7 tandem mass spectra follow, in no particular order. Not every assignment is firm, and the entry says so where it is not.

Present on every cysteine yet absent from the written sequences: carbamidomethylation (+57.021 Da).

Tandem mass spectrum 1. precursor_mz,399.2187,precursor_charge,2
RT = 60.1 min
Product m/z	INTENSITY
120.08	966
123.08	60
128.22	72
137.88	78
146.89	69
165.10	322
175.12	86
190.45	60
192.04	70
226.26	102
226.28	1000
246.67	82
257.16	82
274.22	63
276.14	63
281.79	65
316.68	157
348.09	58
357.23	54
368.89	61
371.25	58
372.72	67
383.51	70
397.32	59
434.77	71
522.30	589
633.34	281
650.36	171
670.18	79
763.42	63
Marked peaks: none made
Peptide candidates: not identified

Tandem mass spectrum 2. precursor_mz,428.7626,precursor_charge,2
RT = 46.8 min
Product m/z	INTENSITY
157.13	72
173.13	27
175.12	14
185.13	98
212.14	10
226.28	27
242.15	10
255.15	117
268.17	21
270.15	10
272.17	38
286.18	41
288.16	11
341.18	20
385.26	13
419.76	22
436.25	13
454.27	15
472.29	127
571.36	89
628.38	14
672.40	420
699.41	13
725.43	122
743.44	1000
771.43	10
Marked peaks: none made
Peptide candidates: unidentified

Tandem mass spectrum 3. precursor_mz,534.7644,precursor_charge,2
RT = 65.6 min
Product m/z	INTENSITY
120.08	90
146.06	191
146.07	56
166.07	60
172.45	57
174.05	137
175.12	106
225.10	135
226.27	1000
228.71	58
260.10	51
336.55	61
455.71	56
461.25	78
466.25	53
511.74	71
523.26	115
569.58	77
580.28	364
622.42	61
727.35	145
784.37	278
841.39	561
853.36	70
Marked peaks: none made
Peptide candidates: not identified

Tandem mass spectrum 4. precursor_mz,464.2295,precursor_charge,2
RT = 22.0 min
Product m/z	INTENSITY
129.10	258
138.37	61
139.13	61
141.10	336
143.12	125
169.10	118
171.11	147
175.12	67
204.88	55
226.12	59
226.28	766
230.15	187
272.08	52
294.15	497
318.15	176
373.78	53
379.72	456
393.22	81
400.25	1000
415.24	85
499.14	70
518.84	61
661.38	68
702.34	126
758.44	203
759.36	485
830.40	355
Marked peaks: none made
Peptide candidates: no confident match

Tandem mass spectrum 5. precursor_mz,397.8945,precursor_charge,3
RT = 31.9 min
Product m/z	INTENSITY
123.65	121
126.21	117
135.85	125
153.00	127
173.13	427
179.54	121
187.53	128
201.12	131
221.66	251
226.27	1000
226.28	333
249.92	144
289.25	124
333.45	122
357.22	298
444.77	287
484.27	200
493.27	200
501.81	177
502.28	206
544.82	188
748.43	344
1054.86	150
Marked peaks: none made
Peptide candidates: not identified

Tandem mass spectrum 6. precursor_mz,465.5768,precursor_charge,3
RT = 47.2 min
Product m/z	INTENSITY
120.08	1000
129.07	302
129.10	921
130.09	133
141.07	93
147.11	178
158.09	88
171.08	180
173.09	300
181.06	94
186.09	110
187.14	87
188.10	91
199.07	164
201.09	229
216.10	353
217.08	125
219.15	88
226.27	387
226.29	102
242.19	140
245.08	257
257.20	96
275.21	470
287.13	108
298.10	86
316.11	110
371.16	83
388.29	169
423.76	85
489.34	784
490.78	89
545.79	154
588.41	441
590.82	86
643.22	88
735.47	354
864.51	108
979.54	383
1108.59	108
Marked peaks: none made
Peptide candidates: no confident match

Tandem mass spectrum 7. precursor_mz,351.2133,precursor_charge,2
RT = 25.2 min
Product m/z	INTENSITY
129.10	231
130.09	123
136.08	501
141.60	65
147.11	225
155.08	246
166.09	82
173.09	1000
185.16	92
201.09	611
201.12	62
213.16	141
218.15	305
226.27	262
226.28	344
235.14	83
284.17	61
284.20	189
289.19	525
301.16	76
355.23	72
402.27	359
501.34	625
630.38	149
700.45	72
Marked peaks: 147.11 = y1; 218.15 = y2; 289.19 = y3; 402.27 = y4; 501.34 = y5; 630.38 = y6; 201.09 = b2; 129.10 = y1-18; 130.09 = y1-17; 201.12 = y2-17; 173.09 = a2; 185.16 = internal VL-28; 213.16 = internal VL; 284.20 = internal VLA; 355.23 = internal VLAA
Peptide candidates:
  AEVLAAK (prob. 0.95)
Calculated monoisotopic mass: 700.4119 Da | Stretches of unproven order: none

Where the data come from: The study's record names Synechocystis sp. PCC 6803 and Chlamydomonas reinhardtii. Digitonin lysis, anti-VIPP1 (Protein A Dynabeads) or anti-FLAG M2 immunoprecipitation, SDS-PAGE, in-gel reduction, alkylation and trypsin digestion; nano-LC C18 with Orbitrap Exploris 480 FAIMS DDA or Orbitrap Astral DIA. Sample conditions: extract: co-immunoprecipitation eluate, in-gel trypsin digest. The enzyme used for digestion was trypsin. Fragmentation was done with HCD.